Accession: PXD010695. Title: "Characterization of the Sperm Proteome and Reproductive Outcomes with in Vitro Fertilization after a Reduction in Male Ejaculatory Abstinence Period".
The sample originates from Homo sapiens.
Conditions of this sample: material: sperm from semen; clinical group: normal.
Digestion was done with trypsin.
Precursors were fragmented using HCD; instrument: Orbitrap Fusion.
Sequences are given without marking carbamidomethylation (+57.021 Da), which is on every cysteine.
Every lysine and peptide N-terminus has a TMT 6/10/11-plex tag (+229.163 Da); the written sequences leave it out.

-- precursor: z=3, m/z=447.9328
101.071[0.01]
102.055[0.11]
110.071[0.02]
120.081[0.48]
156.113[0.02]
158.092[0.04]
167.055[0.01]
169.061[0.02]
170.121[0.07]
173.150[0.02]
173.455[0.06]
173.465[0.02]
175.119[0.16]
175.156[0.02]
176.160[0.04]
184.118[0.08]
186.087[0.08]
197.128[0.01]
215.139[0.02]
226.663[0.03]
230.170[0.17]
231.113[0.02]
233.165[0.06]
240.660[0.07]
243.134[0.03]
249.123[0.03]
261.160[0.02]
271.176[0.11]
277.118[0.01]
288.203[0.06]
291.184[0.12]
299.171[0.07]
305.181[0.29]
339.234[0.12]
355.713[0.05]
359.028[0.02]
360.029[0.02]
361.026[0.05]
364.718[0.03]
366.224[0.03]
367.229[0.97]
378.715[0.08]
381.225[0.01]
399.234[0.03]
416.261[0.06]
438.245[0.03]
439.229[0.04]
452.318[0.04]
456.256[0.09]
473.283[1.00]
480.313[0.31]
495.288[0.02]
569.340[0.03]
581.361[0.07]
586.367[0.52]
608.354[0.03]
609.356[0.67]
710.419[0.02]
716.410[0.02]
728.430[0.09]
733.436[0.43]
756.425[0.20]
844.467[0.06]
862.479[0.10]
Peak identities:
y1 +R: 175.119
y2 +L: 288.203
y3 +Q: 416.261
y4 +G: 473.283
y5 +L: 586.367
y6 +F: 733.436
y7 +E: 862.479
b1 +H: 367.229
b1²⁺: 184.118
b2 +L: 480.313
b2²⁺: 240.660
b3 +E: 609.356
b3²⁺: 305.181
b4 +F: 756.425
b4²⁺: 378.715
y1-NH3: 158.092
y2-NH3: 271.176
y3-NH3: 399.234
y4-NH3: 456.256
y5-NH3: 569.340
y6-NH3: 716.410
y7-H2O: 844.467
a1: 339.234
a2: 452.318
a3: 581.361
a4: 728.430
internal-GQ: 186.087
internal-LE-CO: 215.139
internal-FL-CO: 233.165
internal-LE: 243.134
internal-EF-CO: 249.123
internal-FL: 261.160
internal-EF: 277.118
internal-LGQ: 299.171
imm. Q: 101.071
imm. E: 102.055
imm. H: 110.071
imm. F: 120.081
cleaved tag: 230.170
Sequence: HLEFLGQLR - 99%
Mods: only the fixed ones; Theoretical neutral mass: 1340.7768 Da; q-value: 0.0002